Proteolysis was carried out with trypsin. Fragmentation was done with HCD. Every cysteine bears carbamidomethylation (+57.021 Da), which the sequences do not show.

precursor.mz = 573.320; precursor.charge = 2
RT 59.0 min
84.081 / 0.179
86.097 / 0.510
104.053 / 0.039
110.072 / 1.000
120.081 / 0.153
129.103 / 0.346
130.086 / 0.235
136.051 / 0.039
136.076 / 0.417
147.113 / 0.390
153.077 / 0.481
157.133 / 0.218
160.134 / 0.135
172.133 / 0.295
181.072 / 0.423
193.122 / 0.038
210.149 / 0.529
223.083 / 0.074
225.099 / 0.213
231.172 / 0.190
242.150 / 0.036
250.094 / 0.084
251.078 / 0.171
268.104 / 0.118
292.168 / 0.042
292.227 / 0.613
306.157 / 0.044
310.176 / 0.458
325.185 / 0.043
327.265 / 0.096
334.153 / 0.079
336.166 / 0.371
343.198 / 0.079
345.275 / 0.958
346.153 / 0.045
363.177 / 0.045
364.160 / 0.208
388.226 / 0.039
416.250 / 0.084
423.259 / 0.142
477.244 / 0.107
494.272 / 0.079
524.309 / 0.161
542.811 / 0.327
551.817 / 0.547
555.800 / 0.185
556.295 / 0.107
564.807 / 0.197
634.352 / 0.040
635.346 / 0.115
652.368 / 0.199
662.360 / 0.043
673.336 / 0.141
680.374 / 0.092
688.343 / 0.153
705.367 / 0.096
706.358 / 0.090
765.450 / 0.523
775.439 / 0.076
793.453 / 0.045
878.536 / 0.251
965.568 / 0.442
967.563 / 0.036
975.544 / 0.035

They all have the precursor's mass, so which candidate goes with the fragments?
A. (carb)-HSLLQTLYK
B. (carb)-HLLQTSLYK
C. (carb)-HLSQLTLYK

A ((carb)-HSLLQTLYK).

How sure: confident
Peak labels: 84.08 imm K-17, 86.10 imm L/I, 110.07 imm H, 129.10 y1-18, 130.09 y1-17, 136.08 imm Y, 147.11 y1, 153.08 a1, 181.07 b1, 242.15 LQ internal, 250.09 b2-18, 268.10 b2, 292.17 y2-18, 310.18 y2, 325.19 LQT-18 internal, 343.20 LQT internal, 363.18 b3-18, 423.26 y3, 494.27 b4, 524.31 y4, 564.81 p-17^2, 634.35 y5-18, 635.35 y5-17, 652.37 y5, 705.37 b6-18, 706.36 b6-17, 765.45 y6, 878.54 y7, 965.57 y8